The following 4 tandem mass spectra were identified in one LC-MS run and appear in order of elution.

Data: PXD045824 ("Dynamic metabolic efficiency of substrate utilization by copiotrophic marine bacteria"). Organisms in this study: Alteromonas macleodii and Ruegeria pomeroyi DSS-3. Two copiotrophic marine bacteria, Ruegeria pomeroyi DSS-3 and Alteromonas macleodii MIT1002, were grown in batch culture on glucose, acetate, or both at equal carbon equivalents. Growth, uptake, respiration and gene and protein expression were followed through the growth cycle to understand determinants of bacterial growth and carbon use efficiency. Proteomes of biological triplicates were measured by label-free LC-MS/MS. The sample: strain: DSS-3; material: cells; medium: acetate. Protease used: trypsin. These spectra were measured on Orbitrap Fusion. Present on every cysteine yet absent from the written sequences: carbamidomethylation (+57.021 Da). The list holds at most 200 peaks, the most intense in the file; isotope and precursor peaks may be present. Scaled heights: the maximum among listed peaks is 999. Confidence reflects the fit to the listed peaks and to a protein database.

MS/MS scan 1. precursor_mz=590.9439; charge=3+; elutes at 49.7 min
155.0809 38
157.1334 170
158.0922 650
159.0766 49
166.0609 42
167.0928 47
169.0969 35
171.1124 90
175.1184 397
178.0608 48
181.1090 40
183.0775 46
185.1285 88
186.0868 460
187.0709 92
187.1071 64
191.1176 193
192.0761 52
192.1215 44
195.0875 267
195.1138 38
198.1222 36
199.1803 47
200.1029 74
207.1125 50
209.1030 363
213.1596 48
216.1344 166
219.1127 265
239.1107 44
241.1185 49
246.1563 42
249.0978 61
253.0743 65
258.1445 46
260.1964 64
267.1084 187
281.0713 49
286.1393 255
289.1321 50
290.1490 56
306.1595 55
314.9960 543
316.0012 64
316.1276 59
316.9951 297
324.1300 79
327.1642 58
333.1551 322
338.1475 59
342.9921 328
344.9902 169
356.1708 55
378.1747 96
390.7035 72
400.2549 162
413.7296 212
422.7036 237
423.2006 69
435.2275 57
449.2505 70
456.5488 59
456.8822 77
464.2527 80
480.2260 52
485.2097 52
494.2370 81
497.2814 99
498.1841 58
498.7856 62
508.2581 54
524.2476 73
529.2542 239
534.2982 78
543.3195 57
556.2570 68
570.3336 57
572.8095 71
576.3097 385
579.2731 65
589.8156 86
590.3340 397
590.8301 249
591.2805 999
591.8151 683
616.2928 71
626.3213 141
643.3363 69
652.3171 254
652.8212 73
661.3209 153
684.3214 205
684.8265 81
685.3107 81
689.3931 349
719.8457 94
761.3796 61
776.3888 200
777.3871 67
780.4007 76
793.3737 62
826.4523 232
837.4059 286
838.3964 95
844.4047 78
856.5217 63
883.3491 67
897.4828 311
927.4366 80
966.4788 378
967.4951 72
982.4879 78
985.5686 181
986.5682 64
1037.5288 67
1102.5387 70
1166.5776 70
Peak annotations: 260.1964 = y2 +LK, 464.2527 = y4 +GM(+15.99), 579.2731 = y5 +D, 290.1490 = y5++, 844.4047 = y7 +HQ, 422.7036 = y7++, 684.3214 = y12++, 719.8457 = y13++ +A, 480.2260 = y13+++, 793.3737 = y14++ +F, 529.2542 = y14+++, 186.0868 = b2 +NA, 333.1551 = b3 +F, 927.4366 = b9, 400.2549 = y4-CH4SO, 258.1445 = y5-CH4SO++, 643.3363 = y6-CH4SO, 780.4007 = y7-CH4SO, 390.7035 = y7-CH4SO++, 1037.5288 = y10-CH4SO, 1166.5776 = y11-CH4SO, 761.3796 = y14-CH4SO++, 316.1276 = b3-NH3, 158.0922 = a2, 684.8265 = y12++ iso1
Putative peptide: NAFAHESGIHQDGM(+15.99)LK
Est. probability: 0.90
Alternatives: -

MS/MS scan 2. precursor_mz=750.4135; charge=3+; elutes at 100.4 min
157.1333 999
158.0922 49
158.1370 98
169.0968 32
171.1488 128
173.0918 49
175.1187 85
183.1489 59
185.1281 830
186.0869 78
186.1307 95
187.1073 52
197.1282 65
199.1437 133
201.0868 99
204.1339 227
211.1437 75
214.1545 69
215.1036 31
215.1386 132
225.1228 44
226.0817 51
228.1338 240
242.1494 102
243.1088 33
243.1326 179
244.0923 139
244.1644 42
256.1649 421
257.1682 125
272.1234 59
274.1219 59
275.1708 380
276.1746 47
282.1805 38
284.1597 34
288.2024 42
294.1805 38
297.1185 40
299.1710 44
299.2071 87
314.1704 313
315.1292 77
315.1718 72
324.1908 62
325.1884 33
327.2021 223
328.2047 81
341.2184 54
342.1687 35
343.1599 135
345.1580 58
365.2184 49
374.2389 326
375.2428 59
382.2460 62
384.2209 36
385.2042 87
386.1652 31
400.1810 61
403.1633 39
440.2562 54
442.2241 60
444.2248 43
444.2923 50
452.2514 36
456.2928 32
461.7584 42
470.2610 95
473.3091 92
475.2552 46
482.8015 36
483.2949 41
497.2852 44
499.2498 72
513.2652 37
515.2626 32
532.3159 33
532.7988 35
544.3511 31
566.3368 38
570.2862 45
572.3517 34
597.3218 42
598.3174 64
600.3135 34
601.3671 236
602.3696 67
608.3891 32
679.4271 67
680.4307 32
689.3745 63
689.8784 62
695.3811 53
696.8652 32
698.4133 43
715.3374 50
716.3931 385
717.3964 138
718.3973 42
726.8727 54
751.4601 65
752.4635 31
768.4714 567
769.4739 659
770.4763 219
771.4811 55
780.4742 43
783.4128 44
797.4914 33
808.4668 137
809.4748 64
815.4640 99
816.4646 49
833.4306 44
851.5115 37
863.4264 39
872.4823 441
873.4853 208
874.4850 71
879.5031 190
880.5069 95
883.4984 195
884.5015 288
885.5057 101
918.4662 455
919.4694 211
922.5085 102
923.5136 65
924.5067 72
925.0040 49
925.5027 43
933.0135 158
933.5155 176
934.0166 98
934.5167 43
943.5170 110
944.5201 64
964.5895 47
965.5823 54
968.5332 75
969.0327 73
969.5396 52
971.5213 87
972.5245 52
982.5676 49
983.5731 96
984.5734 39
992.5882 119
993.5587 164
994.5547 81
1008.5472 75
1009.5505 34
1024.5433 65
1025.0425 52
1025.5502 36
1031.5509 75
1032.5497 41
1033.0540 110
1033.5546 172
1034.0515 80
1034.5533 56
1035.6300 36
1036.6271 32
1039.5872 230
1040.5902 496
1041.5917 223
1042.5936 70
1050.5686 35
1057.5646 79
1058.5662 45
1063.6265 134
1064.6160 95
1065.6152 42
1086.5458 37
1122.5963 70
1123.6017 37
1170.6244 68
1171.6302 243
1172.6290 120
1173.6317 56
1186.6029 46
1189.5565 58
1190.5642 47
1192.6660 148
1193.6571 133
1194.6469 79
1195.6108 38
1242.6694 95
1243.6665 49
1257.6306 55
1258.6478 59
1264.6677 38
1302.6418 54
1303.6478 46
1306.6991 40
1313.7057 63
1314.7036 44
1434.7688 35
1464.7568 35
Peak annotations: 204.1339 = y2 +GK, 275.1708 = y3 +A, 374.2389 = y4 +V, 473.3091 = y5 +V, 601.3671 = y7 +GA, 716.3931 = y8 +D, 815.4640 = y9 +V, 872.4823 = y10 +G, 943.5170 = y11 +A, 1057.5646 = y12 +N, 1186.6029 = y13 +E, 1257.6306 = y14 +A, 933.0135 = y19++, 968.5332 = y20++ +A, 1033.0540 = y21++ +E, 185.1281 = b2 +AI, 314.1704 = b3 +E, 385.2042 = b4 +A, 879.5031 = b8, 440.2562 = b8++, 992.5882 = b9 +I, 1063.6265 = b10 +A, 532.3159 = b10++, 1192.6660 = b11 +E, 1306.6991 = b12 +N, 689.3745 = b13++ +A, 1434.7688 = b14 +G, 187.1073 = y2-NH3, 924.5067 = y19-NH3++, 1024.5433 = y21-NH3++, 157.1333 = a2, 851.5115 = a8, 964.5895 = a9, 1035.6300 = a10, 158.0922 = NA-CO internal, 169.0968 = AP internal, 171.1488 = VV-CO internal, 173.0918 = EA-CO internal, 183.1489 = PL-CO internal, 186.0869 = NA internal, 199.1437 = VV internal, 201.0868 = EA internal, 211.1437 = PL internal, 214.1545 = QI-CO internal, 215.1036 = VD internal, 215.1386 = IE-CO internal, 225.1228 = IE-H2O internal, 226.0817 = EN-H2O internal, 228.1338 = AGV internal, 242.1494 = QI internal, 243.1088 = NAG internal, 243.1326 = IE internal, 244.0923 = EN internal, 272.1234 = GVD internal, 282.1805 = APL internal, 297.1185 = AEN-H2O internal, 315.1292 = AEN internal, 341.2184 = AVVA internal, 343.1599 = AGVD internal, 386.1652 = AENA internal, 608.3891 = PLRQI internal, 679.4271 = PLRQIA internal, 158.1370 = a2 iso1, 186.1307 = b2 iso1, 276.1746 = y3 iso1, 315.1718 = b3 iso1, 375.2428 = y4 iso1, 602.3696 = y7 iso1, 680.4307 = PLRQIA internal iso1, 689.8784 = b13++ iso1, 717.3964 = y8 iso1, 718.3973 = y8 iso2, 816.4646 = y9 iso1, 873.4853 = y10 iso1, 874.4850 = y10 iso2, 880.5069 = b8 iso1, 925.0040 = y19-NH3++ iso1, 925.5027 = y19-NH3++ iso2, 933.5155 = y19++ iso1, 934.0166 = y19++ iso2, 934.5167 = y19++ iso3, 944.5201 = y11 iso1, 969.0327 = y20++ iso1, 969.5396 = y20++ iso2, 1025.0425 = y21-NH3++ iso1, 1025.5502 = y21-NH3++ iso2, 1033.5546 = y21++ iso1, 1034.0515 = y21++ iso2, 1034.5533 = y21++ iso3, 1036.6271 = a10 iso1, 1058.5662 = y12 iso1
Putative peptide: AIEAPLRQIAENAGVDGAVVAGK
Est. probability: 0.99
Alternatives: -
Probable second peptide in the scan: ALAAMGVDPVQGVLR/2 at m/z 748.91, with 175.1187 = y1, 256.1649 = b3, 288.2024 = y2, 327.2021 = b4, 444.2923 = y4, 515.2626 = b6, 572.3517 = y5, 768.4714 = y7, 883.4984 = y8, 982.5676 = y9, 1039.5872 = y10, 1170.6244 = y11

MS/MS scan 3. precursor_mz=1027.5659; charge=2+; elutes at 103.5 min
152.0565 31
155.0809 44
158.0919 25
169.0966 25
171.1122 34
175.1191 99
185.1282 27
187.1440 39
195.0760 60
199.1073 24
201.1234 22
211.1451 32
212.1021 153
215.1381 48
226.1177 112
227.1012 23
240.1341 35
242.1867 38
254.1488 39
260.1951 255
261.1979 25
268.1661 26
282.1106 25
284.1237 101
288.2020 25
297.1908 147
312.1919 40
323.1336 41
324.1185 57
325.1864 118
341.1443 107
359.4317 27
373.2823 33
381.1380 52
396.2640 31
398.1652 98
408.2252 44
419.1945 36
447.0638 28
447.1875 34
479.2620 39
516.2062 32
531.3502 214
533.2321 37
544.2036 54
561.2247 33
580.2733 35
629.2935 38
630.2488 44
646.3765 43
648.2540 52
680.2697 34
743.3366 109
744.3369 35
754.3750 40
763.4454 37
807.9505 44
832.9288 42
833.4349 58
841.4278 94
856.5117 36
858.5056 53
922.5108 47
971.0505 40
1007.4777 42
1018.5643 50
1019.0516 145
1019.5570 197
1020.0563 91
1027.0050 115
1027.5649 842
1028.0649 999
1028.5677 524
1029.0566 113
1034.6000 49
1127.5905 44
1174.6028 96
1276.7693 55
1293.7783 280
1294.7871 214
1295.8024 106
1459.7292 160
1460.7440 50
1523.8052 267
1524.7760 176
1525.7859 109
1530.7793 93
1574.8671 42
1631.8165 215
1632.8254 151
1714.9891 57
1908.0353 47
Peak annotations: 260.1951 = y2 +LK, 373.2823 = y3 +I, 531.3502 = y5 +GT, 646.3765 = y6 +D, 856.5117 = y8 +PI, 1293.7783 = y12, 212.1021 = b2 +NP, 341.1443 = b3 +E, 398.1652 = b4 +G, 561.2247 = b5 +Y, 648.2540 = b6 +S, 1127.5905 = b10, 1523.8052 = b14, 841.4278 = b16++ +GT, 1908.0353 = b18 +IL, 242.1867 = y2-H2O, 1276.7693 = y12-NH3, 195.0760 = b2-NH3, 323.1336 = b3-H2O, 324.1185 = b3-NH3, 381.1380 = b4-NH3, 544.2036 = b5-NH3, 630.2488 = b6-H2O, 743.3366 = b7-H2O, 832.9288 = b16-NH3++, 533.2321 = a5, 1018.5643 = parent-H2O++, 1019.0516 = parent-NH3++, 1027.5649 = parent++, 169.0966 = AP internal, 187.1440 = TI-CO internal, 199.1073 = PE-CO internal, 201.1234 = SI internal, 211.1451 = IP internal, 215.1381 = TI internal, 227.1012 = PE internal, 284.1237 = PEG internal, 447.1875 = PEGY internal, 261.1979 = y2 iso1, 744.3369 = b7-H2O iso1, 833.4349 = b16-NH3++ iso1, 1019.5570 = parent-NH3++ iso1, 1020.0563 = parent-NH3++ iso2, 1028.0649 = parent++ iso1, 1028.5677 = parent++ iso2, 1294.7871 = y12 iso1
Putative peptide: NPEGYSIPLRAPIDGTILK
Est. probability: 0.99
Alternatives: -

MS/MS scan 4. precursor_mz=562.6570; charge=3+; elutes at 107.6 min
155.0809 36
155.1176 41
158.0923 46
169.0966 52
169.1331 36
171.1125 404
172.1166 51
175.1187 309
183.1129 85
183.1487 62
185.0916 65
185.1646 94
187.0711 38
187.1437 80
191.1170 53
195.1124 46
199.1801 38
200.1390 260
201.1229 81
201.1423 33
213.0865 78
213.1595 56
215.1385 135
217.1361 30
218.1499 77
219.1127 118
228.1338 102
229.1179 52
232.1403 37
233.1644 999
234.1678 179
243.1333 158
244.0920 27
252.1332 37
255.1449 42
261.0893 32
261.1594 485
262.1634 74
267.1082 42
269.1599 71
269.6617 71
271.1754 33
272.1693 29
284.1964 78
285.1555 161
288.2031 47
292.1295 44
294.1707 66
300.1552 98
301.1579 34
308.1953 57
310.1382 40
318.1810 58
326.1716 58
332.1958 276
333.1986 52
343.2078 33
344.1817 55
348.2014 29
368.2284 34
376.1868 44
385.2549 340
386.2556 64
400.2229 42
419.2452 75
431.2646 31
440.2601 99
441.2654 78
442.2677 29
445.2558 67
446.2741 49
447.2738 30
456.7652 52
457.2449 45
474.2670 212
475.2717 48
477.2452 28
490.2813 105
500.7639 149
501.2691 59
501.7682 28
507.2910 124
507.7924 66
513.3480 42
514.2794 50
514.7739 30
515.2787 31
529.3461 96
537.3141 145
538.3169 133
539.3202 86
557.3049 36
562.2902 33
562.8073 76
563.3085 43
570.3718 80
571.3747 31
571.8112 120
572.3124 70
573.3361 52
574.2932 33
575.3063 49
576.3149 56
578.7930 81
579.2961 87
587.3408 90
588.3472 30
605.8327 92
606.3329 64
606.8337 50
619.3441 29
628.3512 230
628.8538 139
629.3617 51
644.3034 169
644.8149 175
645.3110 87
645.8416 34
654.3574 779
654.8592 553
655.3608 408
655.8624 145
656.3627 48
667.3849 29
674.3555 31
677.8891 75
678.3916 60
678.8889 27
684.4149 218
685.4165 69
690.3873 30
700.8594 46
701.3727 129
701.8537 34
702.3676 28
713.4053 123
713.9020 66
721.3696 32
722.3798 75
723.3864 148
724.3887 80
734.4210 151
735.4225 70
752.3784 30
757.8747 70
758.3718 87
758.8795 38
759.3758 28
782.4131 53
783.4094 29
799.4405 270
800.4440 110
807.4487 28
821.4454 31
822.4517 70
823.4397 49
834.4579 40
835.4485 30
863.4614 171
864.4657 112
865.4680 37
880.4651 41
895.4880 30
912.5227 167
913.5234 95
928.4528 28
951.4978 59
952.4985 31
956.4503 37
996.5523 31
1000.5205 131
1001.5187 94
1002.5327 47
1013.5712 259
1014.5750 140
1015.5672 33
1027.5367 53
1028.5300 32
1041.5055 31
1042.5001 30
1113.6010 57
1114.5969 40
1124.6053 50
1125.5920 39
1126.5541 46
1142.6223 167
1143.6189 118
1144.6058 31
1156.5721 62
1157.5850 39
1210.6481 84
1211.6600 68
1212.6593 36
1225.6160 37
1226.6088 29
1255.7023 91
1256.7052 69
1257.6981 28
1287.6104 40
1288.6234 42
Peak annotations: 175.1187 = y1 +R, 288.2031 = y2 +I, 385.2549 = y3 +P, 513.3480 = y4 +K, 570.3718 = y5 +G, 684.4149 = y6 +N, 799.4405 = y7 +D, 400.2229 = y7++, 912.5227 = y8 +L, 456.7652 = y8++, 1013.5712 = y9 +T, 507.2910 = y9++, 1142.6223 = y10 +E, 571.8112 = y10++, 1255.7023 = y11 +L, 628.3512 = y11++, 677.8891 = y12++ +V, 713.4053 = y13++ +A, 261.1594 = b2 +LF, 332.1958 = b3 +A, 431.2646 = b4 +V, 158.0923 = y1-NH3, 271.1754 = y2-NH3, 368.2284 = y3-NH3, 667.3849 = y6-NH3, 782.4131 = y7-NH3, 895.4880 = y8-NH3, 996.5523 = y9-NH3, 1124.6053 = y10-H2O, 1125.5920 = y10-NH3, 619.3441 = y11-H2O++, 233.1644 = a2, 284.1964 = AVL internal, 318.1810 = FAV internal, 326.1716 = LET-H2O internal, 344.1817 = LET internal, 234.1678 = a2 iso1, 262.1634 = b2 iso1, 333.1986 = b3 iso1, 386.2556 = y3 iso1, 507.7924 = y9++ iso1, 571.3747 = y5 iso1, 572.3124 = y10++ iso1, 628.8538 = y11++ iso1, 678.3916 = y12++ iso1, 678.8889 = y12++ iso2, 685.4165 = y6 iso1, 713.9020 = y13++ iso1, 783.4094 = y7-NH3 iso1, 800.4440 = y7 iso1, 913.5234 = y8 iso1, 1014.5750 = y9 iso1, 1143.6189 = y10 iso1, 1256.7052 = y11 iso1, 1257.6981 = y11 iso2
Putative peptide: LFAVLETLDNGKPIR
Est. probability: 0.99
Alternatives: -
Probable second peptide in the scan: LFDPPLHEFLPTTR/3 at m/z 561.63, with 376.1868 = b3, 474.2670 = y4, 734.4210 = y6, 863.4614 = y7, 1000.5205 = y8, 1113.6010 = y9, 1210.6481 = y10